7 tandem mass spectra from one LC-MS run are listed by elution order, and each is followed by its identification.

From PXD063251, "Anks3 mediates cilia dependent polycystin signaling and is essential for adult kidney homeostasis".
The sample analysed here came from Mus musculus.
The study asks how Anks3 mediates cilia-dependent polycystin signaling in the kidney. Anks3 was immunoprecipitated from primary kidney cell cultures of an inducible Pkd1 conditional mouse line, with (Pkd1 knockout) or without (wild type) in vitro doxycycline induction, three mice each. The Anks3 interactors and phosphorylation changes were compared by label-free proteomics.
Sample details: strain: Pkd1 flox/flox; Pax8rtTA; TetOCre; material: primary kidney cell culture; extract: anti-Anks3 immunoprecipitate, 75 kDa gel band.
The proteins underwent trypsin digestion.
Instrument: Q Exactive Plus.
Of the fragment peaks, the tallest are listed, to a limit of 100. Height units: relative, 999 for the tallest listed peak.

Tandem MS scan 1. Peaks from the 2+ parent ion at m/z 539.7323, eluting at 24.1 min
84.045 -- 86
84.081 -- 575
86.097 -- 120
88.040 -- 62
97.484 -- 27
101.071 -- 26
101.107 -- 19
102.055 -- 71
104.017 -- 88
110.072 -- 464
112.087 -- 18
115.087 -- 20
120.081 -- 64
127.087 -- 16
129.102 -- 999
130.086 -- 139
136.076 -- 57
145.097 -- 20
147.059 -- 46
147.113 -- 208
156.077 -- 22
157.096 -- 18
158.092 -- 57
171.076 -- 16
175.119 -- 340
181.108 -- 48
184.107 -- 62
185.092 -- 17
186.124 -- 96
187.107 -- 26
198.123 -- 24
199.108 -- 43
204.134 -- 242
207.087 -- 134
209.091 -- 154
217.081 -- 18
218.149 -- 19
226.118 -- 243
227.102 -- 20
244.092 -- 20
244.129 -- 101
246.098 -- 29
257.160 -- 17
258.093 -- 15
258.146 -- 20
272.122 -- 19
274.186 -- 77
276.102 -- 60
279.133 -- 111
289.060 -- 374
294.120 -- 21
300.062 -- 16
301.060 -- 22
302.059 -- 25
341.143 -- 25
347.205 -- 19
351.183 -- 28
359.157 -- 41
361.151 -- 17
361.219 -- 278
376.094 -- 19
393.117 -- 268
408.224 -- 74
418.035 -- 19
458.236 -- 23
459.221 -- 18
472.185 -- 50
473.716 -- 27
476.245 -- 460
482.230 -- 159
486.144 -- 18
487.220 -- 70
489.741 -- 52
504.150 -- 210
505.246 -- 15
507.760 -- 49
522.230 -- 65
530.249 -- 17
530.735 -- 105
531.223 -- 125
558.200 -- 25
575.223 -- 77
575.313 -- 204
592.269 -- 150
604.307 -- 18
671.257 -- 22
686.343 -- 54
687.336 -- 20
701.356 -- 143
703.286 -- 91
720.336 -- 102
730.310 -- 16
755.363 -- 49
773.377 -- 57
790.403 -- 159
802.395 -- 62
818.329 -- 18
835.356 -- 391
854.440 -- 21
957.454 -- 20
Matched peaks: 110.072 [Imm-H]; 476.245 [y(4)]; 289.060 [b(2)]; 175.119 [y(1)]; 361.219 [y(3)]; 504.150 [b(4)]; 575.313 [y(5)]; 790.403 [y(7)]; 531.223 [precursor-NH3²⁺]; 84.045 [Imm-Q-NH3]; 274.186 [y(2)]; 88.040 [Imm-D]; 773.377 [y(7)-NH3]; 158.092 [y(1)-NH3]; 686.343 [y(6)-NH3]; 101.071 [Imm-Q]; 458.236 [y(4)-H2O]; 376.094 [b(3)]; 112.087 [Imm-R-NH3]; 486.144 [b(4)-H2O]; 459.221 [y(4)-NH3]; 257.160 [y(2)-NH3]
Sequence: HC[Trioxidation]SQVDSVR
Reliability: very likely
Could also be: none
Formula: C40H67N15O18S
From protein: Src substrate cortactin (Cttn, Q60598)
Protein's organism: Mus musculus

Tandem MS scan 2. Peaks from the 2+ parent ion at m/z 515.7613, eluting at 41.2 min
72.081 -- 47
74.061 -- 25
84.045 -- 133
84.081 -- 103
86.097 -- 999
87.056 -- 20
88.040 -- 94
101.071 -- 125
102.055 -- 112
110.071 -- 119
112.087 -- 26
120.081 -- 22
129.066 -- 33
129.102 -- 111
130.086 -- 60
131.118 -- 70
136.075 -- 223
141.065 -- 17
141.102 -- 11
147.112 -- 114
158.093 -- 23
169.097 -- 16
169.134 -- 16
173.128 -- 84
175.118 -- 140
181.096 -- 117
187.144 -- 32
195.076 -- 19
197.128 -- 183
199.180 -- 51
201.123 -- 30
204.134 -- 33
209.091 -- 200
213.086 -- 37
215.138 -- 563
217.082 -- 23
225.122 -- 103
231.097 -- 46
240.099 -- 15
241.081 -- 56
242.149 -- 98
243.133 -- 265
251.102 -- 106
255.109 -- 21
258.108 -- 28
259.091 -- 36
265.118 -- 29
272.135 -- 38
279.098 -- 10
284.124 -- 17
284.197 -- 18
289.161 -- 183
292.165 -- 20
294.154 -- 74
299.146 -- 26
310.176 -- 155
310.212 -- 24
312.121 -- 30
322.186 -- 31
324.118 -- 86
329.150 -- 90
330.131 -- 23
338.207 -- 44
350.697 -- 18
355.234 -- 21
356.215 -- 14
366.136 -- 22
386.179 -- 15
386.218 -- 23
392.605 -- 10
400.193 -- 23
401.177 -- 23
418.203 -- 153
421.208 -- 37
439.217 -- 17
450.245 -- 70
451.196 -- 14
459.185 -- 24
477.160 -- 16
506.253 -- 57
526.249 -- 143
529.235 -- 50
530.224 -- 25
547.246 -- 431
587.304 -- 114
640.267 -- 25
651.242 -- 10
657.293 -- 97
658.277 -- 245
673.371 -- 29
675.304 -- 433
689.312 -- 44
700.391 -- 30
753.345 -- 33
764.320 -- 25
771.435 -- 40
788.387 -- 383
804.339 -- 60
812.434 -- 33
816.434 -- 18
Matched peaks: 86.097 [Imm-L/I]; 215.138 [a(2)]; 675.304 [y(5)]; 547.246 [y(4)]; 788.387 [y(6)]; 243.133 [b(2)]; 658.277 [y(5)-NH3]; 289.161 [y(2)]; 418.203 [y(3)]; 175.118 [y(1)]; 84.045 [Imm-E-H2O]; 101.071 [Imm-Q]; 102.055 [a(1)]; 225.122 [b(2)-H2O]; 242.149 [int. LQ]; 657.293 [y(5)-H2O]; 329.150 [y(5)-H2O²⁺]; 241.081 [int. EE-H2O]; 529.235 [y(4)-H2O]; 231.097 [int. EE-CO]; 338.207 [b(3)-H2O]; 272.135 [y(2)-NH3]; 259.091 [int. EE]; 265.118 [y(4)-H2O²⁺]; 258.108 [int. QE]; 112.087 [Imm-R-NH3]; 530.224 [y(4)-NH3]; 400.193 [y(3)-H2O]; 158.093 [y(1)-NH3]; 401.177 [y(3)-NH3]; 355.234 [int. LLQ]; 87.056 [Imm-N]; 240.099 [int. QE-H2O]; 356.215 [b(3)]
Sequence: ELLQEENR
Reliability: near certain
Could also be: none
Formula: C42H71N13O17
From protein: Myosin-9 (Myh9, Q8VDD5)
Protein's organism: Mus musculus

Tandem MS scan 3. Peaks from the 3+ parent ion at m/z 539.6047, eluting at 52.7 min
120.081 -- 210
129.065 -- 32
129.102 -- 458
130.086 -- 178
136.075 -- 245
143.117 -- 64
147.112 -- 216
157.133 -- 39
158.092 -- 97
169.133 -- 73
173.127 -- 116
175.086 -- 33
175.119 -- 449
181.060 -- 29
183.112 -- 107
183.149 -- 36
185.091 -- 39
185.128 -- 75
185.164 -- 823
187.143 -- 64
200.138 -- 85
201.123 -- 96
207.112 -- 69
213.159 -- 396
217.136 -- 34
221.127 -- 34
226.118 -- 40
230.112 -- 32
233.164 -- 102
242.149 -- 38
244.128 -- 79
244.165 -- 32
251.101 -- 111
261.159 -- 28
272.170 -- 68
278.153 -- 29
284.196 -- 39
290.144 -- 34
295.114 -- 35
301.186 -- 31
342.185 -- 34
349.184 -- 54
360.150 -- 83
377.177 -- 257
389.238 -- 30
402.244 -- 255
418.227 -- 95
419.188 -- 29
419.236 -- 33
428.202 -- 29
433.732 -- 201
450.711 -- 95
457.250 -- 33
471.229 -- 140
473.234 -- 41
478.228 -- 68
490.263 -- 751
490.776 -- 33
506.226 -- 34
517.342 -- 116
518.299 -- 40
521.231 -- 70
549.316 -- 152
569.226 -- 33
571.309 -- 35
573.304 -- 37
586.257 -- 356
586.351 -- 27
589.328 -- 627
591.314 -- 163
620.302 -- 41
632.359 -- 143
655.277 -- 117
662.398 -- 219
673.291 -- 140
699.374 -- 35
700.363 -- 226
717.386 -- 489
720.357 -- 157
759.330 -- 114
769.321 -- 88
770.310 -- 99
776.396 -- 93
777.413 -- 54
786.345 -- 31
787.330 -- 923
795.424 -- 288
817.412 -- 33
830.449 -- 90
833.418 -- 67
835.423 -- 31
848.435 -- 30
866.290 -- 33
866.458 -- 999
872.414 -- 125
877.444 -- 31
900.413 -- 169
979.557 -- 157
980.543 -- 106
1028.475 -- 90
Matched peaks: 787.330 [b(7)]; 490.263 [y(4)]; 589.328 [y(5)]; 717.386 [y(6)]; 175.119 [y(1)]; 586.257 [b(5)]; 377.177 [y(3)]; 700.363 [y(6)-NH3]; 900.413 [b(8)]; 471.229 [b(4)]; 673.291 [b(6)]; 872.414 [a(8)]; 655.277 [b(6)-H2O]; 759.330 [a(7)]; 770.310 [b(7)-NH3]; 158.092 [y(1)-NH3]; 450.711 [b(8)²⁺]; 1028.475 [b(9)]; 769.321 [b(7)-H2O]; 360.150 [y(3)-NH3]; 473.234 [y(4)-NH3]; 699.374 [y(6)-H2O]; 342.185 [b(3)]; 290.144 [y(2)]; 506.226 [b(9)-NH3²⁺]; 569.226 [b(5)-NH3]
Sequence: RANEN[Deamidated]SNIQVLSDR
Reliability: near certain
Could also be: none
Formula: C64H109N23O26
From protein: Pre-mRNA 3'-end-processing factor FIP1 (Fip1l1, Q9D824)
Protein's organism: Mus musculus

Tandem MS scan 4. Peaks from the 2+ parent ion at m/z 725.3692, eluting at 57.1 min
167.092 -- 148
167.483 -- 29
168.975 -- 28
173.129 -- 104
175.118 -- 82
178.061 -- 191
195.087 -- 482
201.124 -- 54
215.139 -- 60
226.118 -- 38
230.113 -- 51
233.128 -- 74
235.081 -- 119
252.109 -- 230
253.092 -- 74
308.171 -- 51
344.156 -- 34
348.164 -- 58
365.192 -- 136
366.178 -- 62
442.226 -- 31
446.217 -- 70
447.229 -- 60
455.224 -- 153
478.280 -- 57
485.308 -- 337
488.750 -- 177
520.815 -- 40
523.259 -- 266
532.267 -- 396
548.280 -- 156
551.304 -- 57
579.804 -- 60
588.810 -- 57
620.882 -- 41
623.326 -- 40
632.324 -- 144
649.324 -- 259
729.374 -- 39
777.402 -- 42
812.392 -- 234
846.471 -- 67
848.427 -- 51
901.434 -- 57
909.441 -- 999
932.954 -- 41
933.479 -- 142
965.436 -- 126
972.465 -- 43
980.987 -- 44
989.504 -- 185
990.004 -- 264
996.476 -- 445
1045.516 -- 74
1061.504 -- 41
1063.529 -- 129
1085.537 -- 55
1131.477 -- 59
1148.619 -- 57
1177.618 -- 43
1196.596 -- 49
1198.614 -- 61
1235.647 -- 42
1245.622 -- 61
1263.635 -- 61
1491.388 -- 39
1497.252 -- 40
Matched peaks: 485.308 [y(4)]; 252.109 [b(2)]; 365.192 [b(3)]; 965.436 [b(9)]; 235.081 [b(2)-NH3]; 1198.614 [y(11)]; 348.164 [b(3)-NH3]; 478.280 [b(4)]; 901.434 [y(8)]; 1085.537 [y(10)]; 972.465 [y(9)]; 729.374 [y(6)]
Sequence: NHILAGN[Deamidated]EDPQLK
Reliability: very likely
Could also be: none
Formula: C62H100N18O22
From protein: GATOR2 complex protein MIOS (Mios, Q8VE19)
Protein's organism: Mus musculus

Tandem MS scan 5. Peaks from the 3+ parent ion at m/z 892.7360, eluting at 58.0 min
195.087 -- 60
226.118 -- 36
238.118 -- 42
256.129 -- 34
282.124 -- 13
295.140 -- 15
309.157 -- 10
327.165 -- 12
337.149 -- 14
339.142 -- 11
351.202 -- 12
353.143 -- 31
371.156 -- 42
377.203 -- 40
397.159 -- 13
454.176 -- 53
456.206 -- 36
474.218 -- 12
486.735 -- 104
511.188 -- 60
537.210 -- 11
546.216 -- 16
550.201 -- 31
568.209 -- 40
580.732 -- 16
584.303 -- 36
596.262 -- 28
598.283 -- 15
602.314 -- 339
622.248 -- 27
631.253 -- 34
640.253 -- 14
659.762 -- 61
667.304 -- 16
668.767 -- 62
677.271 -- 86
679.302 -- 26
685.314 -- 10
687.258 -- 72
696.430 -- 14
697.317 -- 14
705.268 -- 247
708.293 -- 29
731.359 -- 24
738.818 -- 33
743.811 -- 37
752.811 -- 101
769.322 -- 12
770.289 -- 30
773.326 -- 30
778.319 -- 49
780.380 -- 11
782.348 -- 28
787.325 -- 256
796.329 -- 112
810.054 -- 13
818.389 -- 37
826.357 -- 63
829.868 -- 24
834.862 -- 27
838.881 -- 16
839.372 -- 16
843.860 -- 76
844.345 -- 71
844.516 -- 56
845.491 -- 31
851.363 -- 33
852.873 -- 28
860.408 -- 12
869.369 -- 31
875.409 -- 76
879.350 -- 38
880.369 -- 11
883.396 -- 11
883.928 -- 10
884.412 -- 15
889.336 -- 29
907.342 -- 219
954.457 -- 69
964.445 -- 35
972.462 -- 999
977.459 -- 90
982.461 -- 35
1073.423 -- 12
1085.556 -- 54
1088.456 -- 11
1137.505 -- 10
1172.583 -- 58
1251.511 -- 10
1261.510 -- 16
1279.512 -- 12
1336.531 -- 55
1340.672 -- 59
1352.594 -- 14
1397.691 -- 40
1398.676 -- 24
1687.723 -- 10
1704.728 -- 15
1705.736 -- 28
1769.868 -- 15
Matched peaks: 972.462 [y(9)]; 602.314 [y(5)]; 787.325 [b(16)-H2O²⁺]; 705.268 [b(7)]; 907.342 [b(8)]; 796.329 [b(16)²⁺]; 486.735 [y(9)²⁺]; 752.811 [b(15)²⁺]; 977.459 [y(19)-H2O²⁺]; 677.271 [a(7)]; 843.860 [b(17)-H2O²⁺]; 875.409 [y(8)]; 687.258 [b(7)-H2O]; 954.457 [y(9)-H2O]; 668.767 [b(13)²⁺]; 659.762 [b(13)-H2O²⁺]; 195.087 [b(2)]; 511.188 [b(5)]; 1340.672 [y(13)]; 1172.583 [y(11)]; 1336.531 [b(13)]; 1085.556 [y(10)]; 454.176 [b(8)²⁺]; 371.156 [int. PGSE]; 238.118 [int. TGP-H2O]; 1397.691 [y(14)]; 377.203 [y(3)]; 568.209 [b(6)]; 879.350 [a(8)]; 743.811 [b(15)-H2O²⁺]; 818.389 [y(7)]; 226.118 [int. PQ]; 456.206 [int. EPQT]; 584.303 [y(5)-H2O]; 631.253 [b(12)-H2O²⁺]; 256.129 [int. TGP]; 550.201 [b(6)-H2O]; 353.143 [b(7)²⁺]; 889.336 [b(8)-H2O]; 708.293 [b(14)-H2O²⁺]; 852.873 [b(17)²⁺]; 1705.736 [b(17) isotope]; 731.359 [y(6)]; 546.216 [b(10)²⁺]; 1261.510 [b(12)-H2O]; 580.732 [b(11)-H2O²⁺]; 1704.728 [b(17)]; 1769.868 [y(18)]; 640.253 [b(12)²⁺]; 397.159 [int. GHW[Oxidation]]; 1279.512 [b(12)]; 327.165 [int. PQT]; 1073.423 [b(10)-H2O]; 537.210 [b(10)-H2O²⁺]; 1687.723 [b(17)-NH3]; 1251.511 [a(12)]; 309.157 [int. PQT-H2O]
Sequence: HGNSDGHW[Oxidation]PSSTGPASIPGSEPQTEK
Reliability: very likely
Could also be: none
Formula: C112H166N34O43
From protein: Ankyrin repeat and SAM domain-containing protein 3 (Anks3, Q9CZK6)
Protein's organism: Mus musculus

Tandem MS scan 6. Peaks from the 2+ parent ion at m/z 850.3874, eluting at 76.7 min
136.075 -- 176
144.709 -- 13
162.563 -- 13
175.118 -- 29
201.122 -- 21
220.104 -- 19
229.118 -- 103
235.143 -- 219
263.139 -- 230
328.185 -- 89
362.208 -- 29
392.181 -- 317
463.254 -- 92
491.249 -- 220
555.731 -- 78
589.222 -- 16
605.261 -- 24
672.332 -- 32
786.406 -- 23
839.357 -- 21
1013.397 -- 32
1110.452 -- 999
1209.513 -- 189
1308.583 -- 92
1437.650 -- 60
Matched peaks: 1110.452 [y(9)]; 392.181 [b(3)]; 263.139 [b(2)]; 491.249 [b(4)]; 235.143 [a(2)]; 1209.513 [y(10)]; 136.075 [Imm-Y]; 229.118 [int. VE]; 1308.583 [y(11)]; 463.254 [a(4)]; 328.185 [int. VEV]; 555.731 [y(9)²⁺]; 1437.650 [y(12)]; 1013.397 [y(8)]; 175.118 [y(1)]; 605.261 [y(10)²⁺]; 839.357 [y(7)]; 201.122 [int. VE-CO]
Sequence: YVEVVPC[Propionamide]STEEMSR
Reliability: very likely
Could also be: none
Formula: C71H114N18O26S2
From protein: Epithelial splicing regulatory protein 2 (Esrp2, Q8K0G8)
Protein's organism: Mus musculus

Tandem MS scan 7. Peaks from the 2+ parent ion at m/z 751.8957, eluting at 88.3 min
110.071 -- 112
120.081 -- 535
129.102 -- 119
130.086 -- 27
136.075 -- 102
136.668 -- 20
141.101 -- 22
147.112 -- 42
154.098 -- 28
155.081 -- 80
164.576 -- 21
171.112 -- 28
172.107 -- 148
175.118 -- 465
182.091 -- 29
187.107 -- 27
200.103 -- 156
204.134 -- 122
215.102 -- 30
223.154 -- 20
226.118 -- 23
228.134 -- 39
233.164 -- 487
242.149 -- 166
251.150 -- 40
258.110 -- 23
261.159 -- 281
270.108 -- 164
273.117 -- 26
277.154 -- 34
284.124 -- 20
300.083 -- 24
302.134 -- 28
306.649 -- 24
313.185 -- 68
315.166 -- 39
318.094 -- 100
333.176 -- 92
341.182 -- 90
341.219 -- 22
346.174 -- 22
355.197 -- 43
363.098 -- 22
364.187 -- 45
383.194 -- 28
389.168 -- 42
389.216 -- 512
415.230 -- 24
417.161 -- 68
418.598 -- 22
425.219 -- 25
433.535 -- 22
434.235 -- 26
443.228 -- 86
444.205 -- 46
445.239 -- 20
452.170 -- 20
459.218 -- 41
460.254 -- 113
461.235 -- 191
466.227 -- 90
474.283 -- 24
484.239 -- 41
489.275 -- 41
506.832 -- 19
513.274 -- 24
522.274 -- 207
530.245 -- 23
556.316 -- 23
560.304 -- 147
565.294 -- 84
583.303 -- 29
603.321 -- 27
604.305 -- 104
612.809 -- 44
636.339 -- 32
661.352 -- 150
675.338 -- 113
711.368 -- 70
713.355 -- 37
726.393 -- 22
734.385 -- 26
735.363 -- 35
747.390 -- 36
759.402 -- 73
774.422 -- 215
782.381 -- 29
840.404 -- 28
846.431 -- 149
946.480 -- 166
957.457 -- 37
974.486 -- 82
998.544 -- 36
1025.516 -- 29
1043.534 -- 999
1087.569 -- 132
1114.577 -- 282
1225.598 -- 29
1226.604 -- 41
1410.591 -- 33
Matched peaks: 1043.534 [y(10)]; 120.081 [Imm-F]; 389.216 [b(3)]; 233.164 [a(2)]; 1114.577 [y(11)]; 261.159 [b(2)]; 522.274 [y(10)²⁺]; 461.235 [y(4)]; 242.149 [int. LQ]; 946.480 [y(9)]; 270.108 [int. PGD]; 200.103 [int. QA]; 661.352 [y(6)]; 172.107 [int. QA-CO]; 560.304 [y(5)]; 204.134 [y(2)]; 129.102 [y(1)-H2O]; 460.254 [b(4)]; 333.176 [y(3)]; 443.228 [b(4)-NH3]; 155.081 [int. PG]; 313.185 [int. LQA]; 444.205 [y(4)-NH3]; 612.809 [y(12)-H2O²⁺]; 147.112 [y(1)]; 484.239 [int. PGDLT]; 1226.604 [y(12)-NH3 isotope]; 315.166 [y(3)-H2O]; 228.134 [int. VQ]; 1025.516 [b(10)-NH3]; 1225.598 [y(12)-NH3]; 383.194 [int. PGDL]; 130.086 [y(1)-NH3]; 187.107 [y(2)-NH3]; 258.110 [int. QE]; 226.118 [int. APG]; 445.239 [y(8)²⁺]
Sequence: FLQAPGDLTVQEGK
Reliability: near certain
Could also be: none
Formula: C67H107N17O22